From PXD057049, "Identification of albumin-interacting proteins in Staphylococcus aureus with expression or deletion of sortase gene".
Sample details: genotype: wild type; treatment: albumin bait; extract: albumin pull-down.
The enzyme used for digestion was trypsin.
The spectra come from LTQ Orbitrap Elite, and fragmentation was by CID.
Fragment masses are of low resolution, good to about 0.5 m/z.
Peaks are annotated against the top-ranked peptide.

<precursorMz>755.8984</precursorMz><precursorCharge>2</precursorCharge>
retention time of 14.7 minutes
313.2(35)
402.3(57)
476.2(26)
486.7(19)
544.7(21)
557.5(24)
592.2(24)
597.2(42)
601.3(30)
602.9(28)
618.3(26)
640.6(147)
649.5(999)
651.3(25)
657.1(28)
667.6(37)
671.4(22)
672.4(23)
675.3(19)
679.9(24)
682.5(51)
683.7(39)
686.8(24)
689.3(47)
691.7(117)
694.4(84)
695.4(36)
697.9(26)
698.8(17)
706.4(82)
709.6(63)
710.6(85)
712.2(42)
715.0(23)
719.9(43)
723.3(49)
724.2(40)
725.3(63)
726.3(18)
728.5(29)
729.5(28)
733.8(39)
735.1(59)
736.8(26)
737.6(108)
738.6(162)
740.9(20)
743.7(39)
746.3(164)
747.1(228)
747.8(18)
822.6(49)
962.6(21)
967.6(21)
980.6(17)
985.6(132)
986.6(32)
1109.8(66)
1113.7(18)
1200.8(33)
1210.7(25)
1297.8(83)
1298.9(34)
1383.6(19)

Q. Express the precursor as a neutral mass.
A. 1509.782 Da, from (m/z − 1.00728) × 2.

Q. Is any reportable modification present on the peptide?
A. None.

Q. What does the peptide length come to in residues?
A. 13 amino acid residues.

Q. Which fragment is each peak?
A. 402.3 is y4, 694.4 is y6 +YE, 822.6 is y7 +K, 985.6 is y8 +Y, 1113.7 is y9 +K, 557.5 is y9++, 1200.8 is y10 +S, 1297.8 is y11 +P, 649.5 is y11++, 706.4 is y12++ +N, 980.6 is b8, 1109.8 is b9 +E, 1210.7 is b10 +T, 967.6 is y8-H2O, 640.6 is y11-H2O++, 671.4 is b6-H2O, 672.4 is b6-NH3, 962.6 is b8-H2O, 747.1 is precursor-H2O++, 695.4 is y6 iso1, 986.6 is y8 iso1, 1298.9 is y11 iso1

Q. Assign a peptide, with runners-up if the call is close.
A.
1) VNPSKYKYETGPK	firm

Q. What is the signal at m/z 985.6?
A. m/z 985.6 is due to y8, that is, the last 8 residues (YKYETGPK), charge 1+.

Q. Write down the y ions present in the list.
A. y4, y6, y7, y8, y9, y10, y11 and y12.

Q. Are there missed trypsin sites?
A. Missed cleavage count: 2; located after K5 and K7.